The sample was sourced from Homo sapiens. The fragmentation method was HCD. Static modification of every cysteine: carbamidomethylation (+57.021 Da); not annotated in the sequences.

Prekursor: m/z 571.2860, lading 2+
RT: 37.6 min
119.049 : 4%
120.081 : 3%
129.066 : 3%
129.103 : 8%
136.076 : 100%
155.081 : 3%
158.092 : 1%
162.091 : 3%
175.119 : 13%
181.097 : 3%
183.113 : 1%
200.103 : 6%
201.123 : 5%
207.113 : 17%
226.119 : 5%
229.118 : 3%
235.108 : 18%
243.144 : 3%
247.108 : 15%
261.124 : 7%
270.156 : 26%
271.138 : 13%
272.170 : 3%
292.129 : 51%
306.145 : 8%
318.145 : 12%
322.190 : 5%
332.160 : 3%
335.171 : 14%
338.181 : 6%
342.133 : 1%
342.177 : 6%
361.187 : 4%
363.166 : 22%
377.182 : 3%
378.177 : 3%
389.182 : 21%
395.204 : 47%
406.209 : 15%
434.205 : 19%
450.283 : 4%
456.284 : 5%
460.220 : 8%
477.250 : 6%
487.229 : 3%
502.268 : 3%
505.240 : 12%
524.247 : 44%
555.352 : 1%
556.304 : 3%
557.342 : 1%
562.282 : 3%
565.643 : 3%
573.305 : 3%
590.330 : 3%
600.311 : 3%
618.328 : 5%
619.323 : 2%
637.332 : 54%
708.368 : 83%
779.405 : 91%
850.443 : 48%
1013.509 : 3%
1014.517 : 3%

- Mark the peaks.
  129.066: b2 | 136.076: immonium Y | 158.092: y1-17 | 175.119: y1 | 207.113: internal AY-28 | 235.108: internal AY | 292.129: b3 | 306.145: internal AYA | 335.171: a4 | 338.181: y2 | 363.166: b4 | 377.182: internal AYAA | 378.177: y3-17 | 395.204: y3 | 406.209: a5 | 434.205: b5 | 487.229: b6-18 | 505.240: b6 | 524.247: y4 | 562.282: precursor-18^2+ | 590.330: a7 | 600.311: b7-18 | 618.328: b7 | 637.332: y5 | 708.368: y6 | 779.405: y7 | 850.443: y8 | 1013.509: y9 | 1014.517: y9 isotope

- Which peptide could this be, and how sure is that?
  GAYAAALQ[Deamidated]GYR - 0.99

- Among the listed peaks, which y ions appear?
  y1, y2, y3, y4, y5, y6, y7, y8 and y9.

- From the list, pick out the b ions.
  b2, b3, b4, b5, b6 and b7.

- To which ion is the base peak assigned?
  The peak at m/z 136.076 comes from immonium Y, that is, the immonium ion of tyrosine.

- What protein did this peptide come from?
  Sorting nexin-15 (SNX15, Q9NRS6), residues 286 to 296.